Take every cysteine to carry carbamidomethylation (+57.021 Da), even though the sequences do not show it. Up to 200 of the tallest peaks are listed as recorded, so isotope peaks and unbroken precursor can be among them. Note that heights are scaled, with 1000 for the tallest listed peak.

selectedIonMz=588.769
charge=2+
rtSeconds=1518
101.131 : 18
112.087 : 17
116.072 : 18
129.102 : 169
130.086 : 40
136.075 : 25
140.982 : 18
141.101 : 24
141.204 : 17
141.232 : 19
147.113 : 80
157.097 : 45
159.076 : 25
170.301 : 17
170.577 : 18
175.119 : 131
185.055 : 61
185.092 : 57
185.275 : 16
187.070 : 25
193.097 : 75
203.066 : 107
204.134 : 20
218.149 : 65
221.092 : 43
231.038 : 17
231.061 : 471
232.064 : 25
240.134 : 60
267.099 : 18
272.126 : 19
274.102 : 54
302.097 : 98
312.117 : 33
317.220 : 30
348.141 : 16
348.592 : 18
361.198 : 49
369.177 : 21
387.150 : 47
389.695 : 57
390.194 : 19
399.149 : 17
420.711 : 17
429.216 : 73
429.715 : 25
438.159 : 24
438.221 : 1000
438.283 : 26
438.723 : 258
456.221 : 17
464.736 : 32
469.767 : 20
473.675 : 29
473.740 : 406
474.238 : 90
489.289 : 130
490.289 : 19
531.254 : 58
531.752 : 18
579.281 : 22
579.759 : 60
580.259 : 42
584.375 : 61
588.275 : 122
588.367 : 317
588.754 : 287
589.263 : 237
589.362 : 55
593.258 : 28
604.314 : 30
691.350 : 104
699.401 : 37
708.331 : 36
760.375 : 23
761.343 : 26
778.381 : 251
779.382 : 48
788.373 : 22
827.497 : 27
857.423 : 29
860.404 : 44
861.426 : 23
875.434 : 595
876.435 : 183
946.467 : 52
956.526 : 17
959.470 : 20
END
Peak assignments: 175.119 (y1 +R), 361.198 (y2 +W), 489.289 (y3 +K), 604.314 (y4 +D), 691.350 (y5 +S), 778.381 (y6 +S), 389.695 (y6++), 875.434 (y7 +P), 438.221 (y7++), 946.467 (y8 +A), 473.740 (y8++), 531.254 (y9++ +D), 231.061 (b2 +DD), 302.097 (b3 +A), 399.149 (b4 +P), 760.375 (y6-H2O), 857.423 (y7-H2O), 429.216 (y7-H2O++), 464.736 (y8-H2O++), 203.066 (a2), 274.102 (a3), 579.759 (precursor-H2O++), 157.097 (PS-CO internal), 159.076 (DA-CO internal), 185.092 (PS internal), 187.070 (DA internal), 387.150 (PSSD internal), 112.087 (Imm-R-NH3), 232.064 (b2 M+1), 390.194 (y6++ M+1), 429.715 (y7-H2O++ M+1), 438.723 (y7++ M+1), 474.238 (y8++ M+1), 490.289 (y3 M+1), 531.752 (y9++ M+1), 580.259 (precursor-H2O++ M+1), 779.382 (y6 M+1), 876.435 (y7 M+1)
Peptide: DDAPSSDKWR
Assignment confidence: 0.99
PTMs: none
Chemical formula: C49H73N15O19
Matched intensity: 66%
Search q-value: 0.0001
Observed mass: 1175.523 Da
Residues whose order the peaks leave open: none

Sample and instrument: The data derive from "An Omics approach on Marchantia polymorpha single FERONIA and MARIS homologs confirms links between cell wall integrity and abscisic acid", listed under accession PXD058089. Sample origin: Marchantia polymorpha. Sample details: run type: fraction series; material: thallus with rhizoids; pooled conditions: Tak-1, Tak-2, Mpfer-1, Mpmri-1; extract: strong cation exchange fractionation; fraction: SCX fraction 7. Cleavage enzyme: trypsin. Instrument: Q Exactive Plus, HCD.